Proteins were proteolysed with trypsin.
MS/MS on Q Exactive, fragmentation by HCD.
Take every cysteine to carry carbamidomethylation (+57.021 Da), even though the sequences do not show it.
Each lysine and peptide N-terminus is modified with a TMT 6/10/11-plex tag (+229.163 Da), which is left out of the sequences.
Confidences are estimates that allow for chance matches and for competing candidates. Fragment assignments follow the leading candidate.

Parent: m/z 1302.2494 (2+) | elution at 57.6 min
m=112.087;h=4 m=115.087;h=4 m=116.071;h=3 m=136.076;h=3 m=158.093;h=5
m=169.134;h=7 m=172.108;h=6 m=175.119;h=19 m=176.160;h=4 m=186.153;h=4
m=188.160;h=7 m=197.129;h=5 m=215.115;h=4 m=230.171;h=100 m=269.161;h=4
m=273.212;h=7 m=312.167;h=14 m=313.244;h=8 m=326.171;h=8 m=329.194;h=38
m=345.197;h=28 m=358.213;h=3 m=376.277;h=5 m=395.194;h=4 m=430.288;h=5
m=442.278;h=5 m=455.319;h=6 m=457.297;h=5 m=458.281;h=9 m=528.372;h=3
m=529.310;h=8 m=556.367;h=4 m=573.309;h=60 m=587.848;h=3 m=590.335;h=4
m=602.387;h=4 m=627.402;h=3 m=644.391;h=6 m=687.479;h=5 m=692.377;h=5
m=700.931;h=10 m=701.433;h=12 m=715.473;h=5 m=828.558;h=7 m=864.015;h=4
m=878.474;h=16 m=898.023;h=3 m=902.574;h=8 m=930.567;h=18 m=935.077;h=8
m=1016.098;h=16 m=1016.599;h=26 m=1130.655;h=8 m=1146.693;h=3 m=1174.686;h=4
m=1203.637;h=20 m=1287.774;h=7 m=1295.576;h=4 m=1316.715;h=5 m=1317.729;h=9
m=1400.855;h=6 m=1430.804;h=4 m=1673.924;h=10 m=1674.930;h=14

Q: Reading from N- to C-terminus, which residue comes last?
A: Arginine (R)

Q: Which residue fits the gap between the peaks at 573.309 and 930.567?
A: Gap of 357.258 observed, consistent with residue mass 357.258 for lysine (K) with a TMT 6/10/11-plex tag.

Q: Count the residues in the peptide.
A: It contains 19 residues.

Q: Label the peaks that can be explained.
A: 230.171 (whole tag) | 573.309 (b3) | 329.194 (y3) | 345.197 (b1) | 1016.599 (y16++ 13C) | 1203.637 (y11) | 175.119 (y1) | 930.567 (b4) | 1016.098 (y16++) | 878.474 (y8) | 312.167 (y3-NH3) | 1674.930 (y15 13C) | 1673.924 (y15) | 458.281 (b2) | 326.171 (internal-PVE) | 529.310 (y5) | 902.574 (a4) | 1287.774 (b7) | 169.134 (internal-PV-CO) | 1400.855 (b8) | 455.319 (internal-KP) | 197.129 (internal-PV) | 158.093 (y1-NH3) | 1316.715 (y12) | 715.473 (internal-KPFL) | 442.278 (y4) | 430.288 (a2) | 692.377 (y6) | 215.115 (y2-NH3) | 602.387 (internal-KPF) | 1174.686 (b6) | 112.087 (immonium R-NH3) | 898.023 (b12-H2O++) | 136.076 (immonium Y) | 358.213 (internal-PFL) | 1146.693 (a6)

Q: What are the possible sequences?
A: DLDKPFLLPVESVYSIPGR [99%]

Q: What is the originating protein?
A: Elongation factor Tu, mitochondrial (Tufm, Q8BFR5), residues 253 to 271.

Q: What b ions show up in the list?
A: b1, b2, b3, b4, b6, b7 and b8.